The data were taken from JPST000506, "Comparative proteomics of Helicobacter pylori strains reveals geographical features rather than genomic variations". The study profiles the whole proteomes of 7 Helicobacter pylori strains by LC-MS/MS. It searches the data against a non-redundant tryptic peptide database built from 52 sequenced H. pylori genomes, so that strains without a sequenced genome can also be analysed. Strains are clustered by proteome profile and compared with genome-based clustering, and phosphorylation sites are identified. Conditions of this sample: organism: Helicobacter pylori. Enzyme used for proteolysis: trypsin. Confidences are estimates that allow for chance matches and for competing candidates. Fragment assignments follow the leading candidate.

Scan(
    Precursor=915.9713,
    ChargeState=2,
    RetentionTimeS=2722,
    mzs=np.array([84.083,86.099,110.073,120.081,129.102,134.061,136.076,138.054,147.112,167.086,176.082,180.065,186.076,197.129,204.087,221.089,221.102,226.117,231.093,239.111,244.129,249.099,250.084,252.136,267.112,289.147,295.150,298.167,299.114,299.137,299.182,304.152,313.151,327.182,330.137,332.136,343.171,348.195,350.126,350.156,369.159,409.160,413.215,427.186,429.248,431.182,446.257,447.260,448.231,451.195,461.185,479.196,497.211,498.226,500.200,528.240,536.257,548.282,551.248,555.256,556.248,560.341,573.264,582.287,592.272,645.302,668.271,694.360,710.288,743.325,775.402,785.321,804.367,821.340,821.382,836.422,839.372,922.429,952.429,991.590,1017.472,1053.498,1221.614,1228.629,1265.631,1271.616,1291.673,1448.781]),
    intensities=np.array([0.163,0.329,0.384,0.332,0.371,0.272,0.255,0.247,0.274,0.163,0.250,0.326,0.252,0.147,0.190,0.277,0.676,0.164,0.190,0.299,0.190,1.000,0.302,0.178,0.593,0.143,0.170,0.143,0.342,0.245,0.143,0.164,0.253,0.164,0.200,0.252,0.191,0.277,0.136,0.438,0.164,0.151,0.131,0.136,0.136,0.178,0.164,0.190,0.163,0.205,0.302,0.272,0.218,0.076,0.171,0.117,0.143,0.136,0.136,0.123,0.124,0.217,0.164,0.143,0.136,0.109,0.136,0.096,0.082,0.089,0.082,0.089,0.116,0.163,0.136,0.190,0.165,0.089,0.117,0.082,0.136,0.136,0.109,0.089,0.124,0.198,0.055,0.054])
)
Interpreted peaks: y1 147.112, y4 447.260, y5 560.341, b2 267.112, b8 952.429, b9 1053.498, y1-H2O 129.102, y2-NH3 244.129, y4-H2O 429.248, b2-H2O 249.099, b4-H2O 479.196, b5-H2O 592.272, b7-H2O 821.340, a2 239.111, L/I immonium 86.099, H immonium 110.073, F immonium 120.081
Matches:
1) EHTEINDLTFAIVSNK	fairly high, 90%
Modified residues: none
Calculated mass: 1829.9159 Da
Mass error: +6.6 ppm
Backbone bonds with an ion: 6 of 15
Observed mass: 1829.928 Da
Order taken from the database: E1-H2, T3-L8, F10-A11, V13-N15